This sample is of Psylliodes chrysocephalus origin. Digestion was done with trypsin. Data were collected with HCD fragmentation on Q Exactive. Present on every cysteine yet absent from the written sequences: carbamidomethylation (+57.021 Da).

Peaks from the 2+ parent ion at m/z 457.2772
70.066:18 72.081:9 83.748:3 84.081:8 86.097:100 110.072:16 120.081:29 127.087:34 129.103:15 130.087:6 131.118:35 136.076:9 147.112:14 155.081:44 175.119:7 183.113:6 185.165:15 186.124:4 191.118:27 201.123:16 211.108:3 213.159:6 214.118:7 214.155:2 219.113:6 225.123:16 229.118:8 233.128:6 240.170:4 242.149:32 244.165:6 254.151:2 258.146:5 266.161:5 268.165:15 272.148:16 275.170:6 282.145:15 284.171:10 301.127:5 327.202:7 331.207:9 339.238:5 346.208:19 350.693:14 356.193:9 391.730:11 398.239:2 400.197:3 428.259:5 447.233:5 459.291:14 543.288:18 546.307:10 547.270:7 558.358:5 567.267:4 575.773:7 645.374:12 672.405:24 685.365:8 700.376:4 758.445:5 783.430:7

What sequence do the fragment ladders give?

The precursor ion (m/z 457.2772, charge 2+) has a neutral mass of 912.540 Da.

y-ion series, C-terminus onward, starting at 19.018 (water plus a proton):
y1 147.112: +128.094 = K
y2 275.170: +128.058 = Q
y3 346.208: +71.038 = A
y4 459.291: +113.083 = L/I
y5 558.358: +99.067 = V
y6 672.405: +114.047 = N
Last y ion to MH+: 241.14 = perhaps L/I + Q (order unknown)

b ladder as read from the N-terminus, with a proton (1.007) as the base:
b2 242.149: +241.142 = perhaps L/I + Q (order unknown)
b3 356.193: +114.044 = N

So far the sequence reads {241.142}NVLAQK, with masses in place of the unread parts. Leu and Ile weigh the same, so both are written L.

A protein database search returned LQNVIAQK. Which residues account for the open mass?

LQ accounts for the 241.142 gap (calc. 241.143).
Calculated mass 912.539 Da; observed 912.540 Da.

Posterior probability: 0.99
Assignments:
- 86.097: immonium L/I
- 242.149: b2
- 672.405: y6
- 346.208: y3
- 225.123: b2-NH3
- 129.103: y1-H2O
- 147.112: y1
- 459.291: y4
- 72.081: immonium V
- 356.193: b3
- 84.081: immonium K-NH3
- 327.202: int NVI
- 783.430: y7-NH3
- 275.170: y2
- 130.087: y1-NH3
- 258.146: y2-NH3
- 558.358: y5
- 214.155: a2
- 398.239: int NVIA